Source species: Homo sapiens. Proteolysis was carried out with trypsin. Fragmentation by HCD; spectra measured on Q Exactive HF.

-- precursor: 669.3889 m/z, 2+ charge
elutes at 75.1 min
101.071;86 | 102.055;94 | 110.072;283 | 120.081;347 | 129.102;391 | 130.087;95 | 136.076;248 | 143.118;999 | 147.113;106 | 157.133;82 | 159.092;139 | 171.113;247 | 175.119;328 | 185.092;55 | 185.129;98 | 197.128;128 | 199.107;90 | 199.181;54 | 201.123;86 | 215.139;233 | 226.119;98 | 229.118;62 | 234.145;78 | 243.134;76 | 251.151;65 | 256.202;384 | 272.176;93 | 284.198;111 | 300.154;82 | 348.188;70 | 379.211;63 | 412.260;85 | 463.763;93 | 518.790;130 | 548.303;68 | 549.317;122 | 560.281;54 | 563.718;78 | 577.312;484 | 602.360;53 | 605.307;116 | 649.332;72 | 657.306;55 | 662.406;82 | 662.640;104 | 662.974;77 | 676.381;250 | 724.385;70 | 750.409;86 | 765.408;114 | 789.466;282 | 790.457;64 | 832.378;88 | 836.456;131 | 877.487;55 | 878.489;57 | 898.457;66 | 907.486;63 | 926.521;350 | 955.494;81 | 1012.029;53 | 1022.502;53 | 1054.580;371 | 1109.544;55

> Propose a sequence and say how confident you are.
(+57.02)-IIQHLVPASFR
Certainty: 85%
Next best: something unlisted (15%)

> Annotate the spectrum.
ion	m/z
Imm-Q	101.07
Imm-H	110.07
Imm-F	120.08
a1	143.12
b1	171.11
y1	175.12
internal VP	197.13
internal HL	251.15
a2	256.20
b2	284.20
internal IQH	379.21
b3	412.26
y8++	463.76
y9-H2O++	518.79
b4	549.32
y5-NH3	560.28
y5	577.31
b5	662.41
y6	676.38
y7	789.47
y8	926.52
y9	1054.58

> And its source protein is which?
Mini-chromosome maintenance complex-binding protein (MCMBP, Q9BTE3), residues 409 to 419.

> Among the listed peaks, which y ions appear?
y1, y5, y6, y7, y8 and y9.

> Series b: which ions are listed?
b1, b2, b3, b4 and b5.

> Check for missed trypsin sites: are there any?
No missed sites.